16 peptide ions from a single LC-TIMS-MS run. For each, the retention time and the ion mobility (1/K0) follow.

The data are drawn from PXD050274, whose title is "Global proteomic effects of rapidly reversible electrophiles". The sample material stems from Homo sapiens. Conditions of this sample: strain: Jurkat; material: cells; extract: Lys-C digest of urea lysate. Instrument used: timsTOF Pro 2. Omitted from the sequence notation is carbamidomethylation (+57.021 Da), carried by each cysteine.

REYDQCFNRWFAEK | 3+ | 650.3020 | 30.3 min | 0.888
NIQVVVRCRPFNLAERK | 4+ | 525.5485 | 26.7 min | 0.786
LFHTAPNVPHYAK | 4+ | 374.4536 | 22.5 min | 0.737
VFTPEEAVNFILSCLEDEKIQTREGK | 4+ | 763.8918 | 54.9 min | 0.939
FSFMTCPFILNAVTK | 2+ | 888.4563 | 48.7 min | 1.105
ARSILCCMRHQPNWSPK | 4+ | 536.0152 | 24.1 min | 0.842
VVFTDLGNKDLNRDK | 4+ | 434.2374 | 25.4 min | 0.746
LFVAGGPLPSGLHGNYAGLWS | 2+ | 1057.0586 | 45.1 min | 1.195
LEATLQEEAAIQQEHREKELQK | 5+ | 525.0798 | 23.9 min | 0.819
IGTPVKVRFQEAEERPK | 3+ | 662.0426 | 22.5 min | 0.908
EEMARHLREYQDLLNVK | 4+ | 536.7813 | 30.6 min | 0.850
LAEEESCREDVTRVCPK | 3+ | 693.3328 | 19.7 min | 0.925
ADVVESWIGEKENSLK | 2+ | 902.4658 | 33.8 min | 1.152
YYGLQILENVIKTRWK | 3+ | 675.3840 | 45.8 min | 0.924
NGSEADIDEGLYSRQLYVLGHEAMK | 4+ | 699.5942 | 37.1 min | 0.934
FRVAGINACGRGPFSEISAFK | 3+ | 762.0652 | 36.1 min | 0.963